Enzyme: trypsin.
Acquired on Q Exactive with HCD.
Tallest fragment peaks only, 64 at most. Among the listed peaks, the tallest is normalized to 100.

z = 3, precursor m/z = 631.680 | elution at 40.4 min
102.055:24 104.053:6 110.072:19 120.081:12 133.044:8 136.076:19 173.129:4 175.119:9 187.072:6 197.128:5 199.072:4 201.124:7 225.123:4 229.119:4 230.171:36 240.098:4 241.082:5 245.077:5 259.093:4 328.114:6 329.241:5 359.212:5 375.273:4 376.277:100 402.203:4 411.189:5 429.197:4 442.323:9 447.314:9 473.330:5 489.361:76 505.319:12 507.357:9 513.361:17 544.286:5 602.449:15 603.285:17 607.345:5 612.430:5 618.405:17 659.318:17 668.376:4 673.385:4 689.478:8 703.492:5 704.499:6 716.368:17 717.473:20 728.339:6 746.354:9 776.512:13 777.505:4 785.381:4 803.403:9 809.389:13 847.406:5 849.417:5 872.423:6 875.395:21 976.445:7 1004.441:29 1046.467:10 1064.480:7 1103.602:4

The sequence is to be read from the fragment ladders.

The precursor sits at m/z 631.680 with charge 3+, so the neutral mass is 1892.018 Da.

With water plus a proton (19.018) as the starting point, the y ladder from the C-terminus reads:
y1 376.277: +357.259 = K(+229.16)
y2 489.361: +113.084 = L/I
y3 602.449: +113.088 = L/I
y4 689.478: +87.029 = S
y5 776.512: +87.034 = S
MH+ minus the last y ion: 1116.51 = a gap, left open

b ions, from the N-terminus, starting at a proton (1.007):
b1 359.212: +358.205 = E with the terminal +229.16
b3 544.286: +185.074 = tentatively A + N, or G + Q, order unknown
b4 659.318: +115.032 = D
b5 746.354: +87.036 = S
b6 875.395: +129.041 = E
b7 1004.441: +129.046 = E

Joining the ladders at b 1004.441 and y 776.512: 113.08 = L/I

Result: (+229.16)-E<gap 185.074>DSEELSSLLK(+229.16), incomplete where a mass is shown. Leu and Ile weigh the same, so both are written L.

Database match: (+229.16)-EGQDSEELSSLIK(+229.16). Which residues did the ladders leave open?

- GQ: calculated 185.080, observed 185.074
The peptide's calculated mass is 1892.014 Da.

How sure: 0.99
Annotation:
102.055 → imm E
173.129 → int LS-CO
201.124 → int LS
230.171 → intact tag
241.082 → int EE-H2O
259.093 → int EE
359.212 → b1
376.277 → y1
489.361 → y2
544.286 → b3
602.449 → y3
659.318 → b4
689.478 → y4
728.339 → b5-H2O
746.354 → b5
776.512 → y5
847.406 → a6
875.395 → b6
976.445 → a7
1004.441 → b7